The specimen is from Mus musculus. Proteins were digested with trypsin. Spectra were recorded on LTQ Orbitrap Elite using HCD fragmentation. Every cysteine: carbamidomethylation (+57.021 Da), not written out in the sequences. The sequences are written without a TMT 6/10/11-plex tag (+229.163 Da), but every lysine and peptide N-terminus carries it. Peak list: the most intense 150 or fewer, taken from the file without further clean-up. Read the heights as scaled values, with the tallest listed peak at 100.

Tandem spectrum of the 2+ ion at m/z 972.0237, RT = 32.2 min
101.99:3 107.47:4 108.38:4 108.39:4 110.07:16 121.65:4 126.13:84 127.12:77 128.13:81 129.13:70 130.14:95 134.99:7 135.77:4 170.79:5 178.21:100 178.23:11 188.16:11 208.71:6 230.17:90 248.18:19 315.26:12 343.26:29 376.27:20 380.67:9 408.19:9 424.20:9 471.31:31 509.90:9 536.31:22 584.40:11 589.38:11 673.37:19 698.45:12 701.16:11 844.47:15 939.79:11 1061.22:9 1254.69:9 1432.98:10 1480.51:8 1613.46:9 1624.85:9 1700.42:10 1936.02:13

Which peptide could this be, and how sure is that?
LQINAQNCVHCK [high]

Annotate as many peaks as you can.
| m/z | ion |
|---|---|
| 376.27 | y1 +K |
| 536.31 | y2 +C |
| 673.37 | y3 +H |
| 343.26 | b1 +L |
| 471.31 | b2 +Q |
| 584.40 | b3 +I |
| 698.45 | b4 +N |
| 315.26 | a1 |
| 110.07 | imm(H) |
| 230.17 | intact tag |
| 126.13 | reporter ion |
| 127.12 | reporter ion |
| 128.13 | reporter ion |
| 129.13 | reporter ion |
| 130.14 | reporter ion |

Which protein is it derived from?
Electron transfer flavoprotein-ubiquinone oxidoreductase, mitochondrial (Etfdh, Q921G7), residues 578 to 589.

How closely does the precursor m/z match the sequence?
The m/z should be 972.0214 in theory, so the error is +2.4 ppm.

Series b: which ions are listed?
b1, b2, b3 and b4.